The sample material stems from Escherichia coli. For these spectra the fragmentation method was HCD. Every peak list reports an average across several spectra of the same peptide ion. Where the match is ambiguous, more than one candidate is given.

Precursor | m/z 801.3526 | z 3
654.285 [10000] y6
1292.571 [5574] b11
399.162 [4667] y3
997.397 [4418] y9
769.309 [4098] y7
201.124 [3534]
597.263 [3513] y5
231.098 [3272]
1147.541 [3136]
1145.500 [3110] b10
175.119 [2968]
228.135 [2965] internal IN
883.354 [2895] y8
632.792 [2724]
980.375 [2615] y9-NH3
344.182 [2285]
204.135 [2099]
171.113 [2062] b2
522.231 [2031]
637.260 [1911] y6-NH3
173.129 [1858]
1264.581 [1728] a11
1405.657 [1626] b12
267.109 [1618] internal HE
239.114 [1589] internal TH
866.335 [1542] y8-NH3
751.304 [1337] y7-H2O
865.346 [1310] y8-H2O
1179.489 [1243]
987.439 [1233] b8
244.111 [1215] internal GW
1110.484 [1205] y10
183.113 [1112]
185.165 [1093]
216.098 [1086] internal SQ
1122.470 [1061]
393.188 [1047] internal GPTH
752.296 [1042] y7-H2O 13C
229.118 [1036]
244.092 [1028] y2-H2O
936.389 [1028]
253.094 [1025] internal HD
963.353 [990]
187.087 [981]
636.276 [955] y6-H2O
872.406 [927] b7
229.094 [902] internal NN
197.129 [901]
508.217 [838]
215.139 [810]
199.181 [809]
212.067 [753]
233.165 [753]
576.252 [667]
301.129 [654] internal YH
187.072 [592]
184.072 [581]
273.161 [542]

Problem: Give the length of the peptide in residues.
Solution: Residues: 21.

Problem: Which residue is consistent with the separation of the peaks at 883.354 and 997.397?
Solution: Peak-to-peak difference 114.043; matches asparagine (N), residue mass 114.043.

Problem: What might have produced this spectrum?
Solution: LGWSQYHDTGFINNN(deam)GPTHEN
Estimated probability: 0.98

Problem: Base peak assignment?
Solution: That's y6 at m/z 654.285, in other words the last 6 residues (GPTHEN), charge 1+.

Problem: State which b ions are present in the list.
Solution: b2, b7, b8, b10, b11 and b12.

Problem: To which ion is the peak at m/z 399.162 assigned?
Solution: The signal at m/z 399.162 corresponds to y3, namely the last 3 residues (HEN), charge 1+.